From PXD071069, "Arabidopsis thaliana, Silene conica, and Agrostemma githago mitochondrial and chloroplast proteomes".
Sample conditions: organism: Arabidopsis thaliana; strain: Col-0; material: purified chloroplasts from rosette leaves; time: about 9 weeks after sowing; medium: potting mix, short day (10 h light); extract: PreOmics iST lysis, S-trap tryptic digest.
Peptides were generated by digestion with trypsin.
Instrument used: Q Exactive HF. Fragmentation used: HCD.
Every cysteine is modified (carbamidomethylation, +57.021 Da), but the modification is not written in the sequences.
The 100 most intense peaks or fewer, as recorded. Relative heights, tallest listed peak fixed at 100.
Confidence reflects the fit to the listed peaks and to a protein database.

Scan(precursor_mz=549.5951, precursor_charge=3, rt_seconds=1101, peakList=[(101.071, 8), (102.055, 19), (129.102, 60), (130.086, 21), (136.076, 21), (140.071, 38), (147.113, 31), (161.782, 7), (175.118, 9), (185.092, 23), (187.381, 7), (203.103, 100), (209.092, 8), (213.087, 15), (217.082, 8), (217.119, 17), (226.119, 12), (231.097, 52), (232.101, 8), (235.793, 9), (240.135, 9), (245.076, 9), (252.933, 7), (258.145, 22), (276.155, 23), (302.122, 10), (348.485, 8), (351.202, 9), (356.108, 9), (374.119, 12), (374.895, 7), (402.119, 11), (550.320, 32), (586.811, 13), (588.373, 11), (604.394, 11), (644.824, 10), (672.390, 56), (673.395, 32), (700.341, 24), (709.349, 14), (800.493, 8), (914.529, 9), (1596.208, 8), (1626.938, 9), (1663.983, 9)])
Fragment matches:
| m/z | ion |
|---|---|
| 147.113 | y1 |
| 276.155 | y2 |
| 672.390 | y6 |
| 800.493 | y7 |
| 914.529 | y8 |
| 586.811 | y10 2+ |
| 231.097 | b2 |
| 129.102 | y1-H2O |
| 130.086 | y1-NH3 |
| 258.145 | y2-H2O |
| 213.087 | b2-H2O |
| 203.103 | a2 |
| 185.092 | PS internal |
| 217.082 | ED-CO internal |
| 245.076 | ED internal |
| 356.108 | EED-H2O internal |
| 374.119 | EED internal |
| 102.055 | immonium E |
| 232.101 | b2 13C |
| 673.395 | y6 13C |
Candidate: TEEDEENKPSVIEK (confident)
Formula: C68H111N17O30 | Theoretical neutral mass: 1645.7683 Da | Error: -2.9 ppm | Matched intensity: 62% | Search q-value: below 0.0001 | Stretches of unproven order: T1-E2, E3-D4, P9-I12